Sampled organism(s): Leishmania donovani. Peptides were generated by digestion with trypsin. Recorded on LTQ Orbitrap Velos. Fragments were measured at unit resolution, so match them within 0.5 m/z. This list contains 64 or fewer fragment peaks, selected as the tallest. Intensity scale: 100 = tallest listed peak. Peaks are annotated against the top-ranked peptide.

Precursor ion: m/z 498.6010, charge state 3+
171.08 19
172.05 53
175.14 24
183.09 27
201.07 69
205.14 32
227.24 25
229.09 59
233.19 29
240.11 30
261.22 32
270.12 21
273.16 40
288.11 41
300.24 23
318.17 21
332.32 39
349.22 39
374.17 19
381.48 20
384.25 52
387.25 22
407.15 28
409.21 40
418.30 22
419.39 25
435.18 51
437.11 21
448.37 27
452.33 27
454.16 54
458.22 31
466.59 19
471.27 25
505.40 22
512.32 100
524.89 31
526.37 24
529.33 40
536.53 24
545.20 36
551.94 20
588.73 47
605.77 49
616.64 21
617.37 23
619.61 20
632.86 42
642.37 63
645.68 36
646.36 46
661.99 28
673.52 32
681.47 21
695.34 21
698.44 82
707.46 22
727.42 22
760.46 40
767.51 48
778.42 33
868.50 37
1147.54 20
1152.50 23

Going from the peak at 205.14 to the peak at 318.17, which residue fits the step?
Difference 113.03, in line with leucine or isoleucine (L/I) (residue mass 113.08).

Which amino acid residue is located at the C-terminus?
R, that is, arginine.

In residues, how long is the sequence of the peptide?
The peptide has 13 residues.

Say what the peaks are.
175.14 y1 +R; 349.22 y3 +SS; 512.32 y4 +Y; 698.44 y6 +SV; 418.30 y7(2+) +H; 588.73 y10(2+) +EVL; 645.68 y11(2+) +I; 205.14 b2 +FG; 318.17 b3 +I; 300.24 b3-H2O

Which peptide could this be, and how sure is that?
1) FGIEVLHSVYSSR, probability 99%

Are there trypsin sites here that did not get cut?
No, none.

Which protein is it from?
Pumillio_protein_8_putative/GeneDB:LmjF.25.2360 (CGC20_26110, A0A504XJZ0), residues 182 to 194 (not unique: other genes encoding it, 2).